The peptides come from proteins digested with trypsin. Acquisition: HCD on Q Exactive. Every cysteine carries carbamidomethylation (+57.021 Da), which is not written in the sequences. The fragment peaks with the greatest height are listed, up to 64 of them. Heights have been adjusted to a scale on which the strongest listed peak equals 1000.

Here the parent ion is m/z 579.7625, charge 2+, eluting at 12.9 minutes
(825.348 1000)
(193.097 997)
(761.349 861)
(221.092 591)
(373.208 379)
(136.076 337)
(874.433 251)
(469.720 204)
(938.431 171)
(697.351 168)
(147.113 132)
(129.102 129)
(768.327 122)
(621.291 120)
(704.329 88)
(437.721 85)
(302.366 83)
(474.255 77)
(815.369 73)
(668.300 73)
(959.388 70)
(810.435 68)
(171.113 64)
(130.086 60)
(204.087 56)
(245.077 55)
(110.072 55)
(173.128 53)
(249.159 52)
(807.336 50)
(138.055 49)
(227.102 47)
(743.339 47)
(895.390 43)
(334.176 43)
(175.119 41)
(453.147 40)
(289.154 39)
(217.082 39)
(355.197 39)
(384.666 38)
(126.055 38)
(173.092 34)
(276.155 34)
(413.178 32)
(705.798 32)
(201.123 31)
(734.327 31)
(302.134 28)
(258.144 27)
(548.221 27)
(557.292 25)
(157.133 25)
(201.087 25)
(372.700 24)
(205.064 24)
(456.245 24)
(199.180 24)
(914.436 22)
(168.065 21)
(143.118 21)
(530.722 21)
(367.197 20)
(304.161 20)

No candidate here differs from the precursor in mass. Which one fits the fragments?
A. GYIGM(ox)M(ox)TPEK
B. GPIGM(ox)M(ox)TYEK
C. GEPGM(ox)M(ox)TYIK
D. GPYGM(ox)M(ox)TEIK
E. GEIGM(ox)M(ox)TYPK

A
b and y ions matched: 13 for A, 2 for B, 1 for C, 1 for D and 1 for E.

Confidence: secure
Matched peaks:
  129.10 y1-H2O
  130.09 y1-NH3
  136.08 immonium Y
  143.12 internal-IG-CO
  147.11 y1
  171.11 internal-IG
  193.10 a2
  205.06 internal-GM(ox)
  221.09 b2
  227.10 internal-PE
  258.14 y2-H2O
  276.16 y2
  334.18 b3
  355.20 y3-H2O
  373.21 y3
  384.67 y6 2+
  413.18 y7 2+
  437.72 y8-CH4SO 2+
  453.15 internal-GM(ox)M(ox)T
  456.25 y4-H2O
  469.72 y8 2+
  474.26 y4
  557.29 y5-CH4SO
  621.29 y5
  704.33 y6-CH4SO
  761.35 y7-CH4SO
  768.33 y6
  807.34 y7-H2O
  825.35 y7
  874.43 y8-CH4SO
  938.43 y8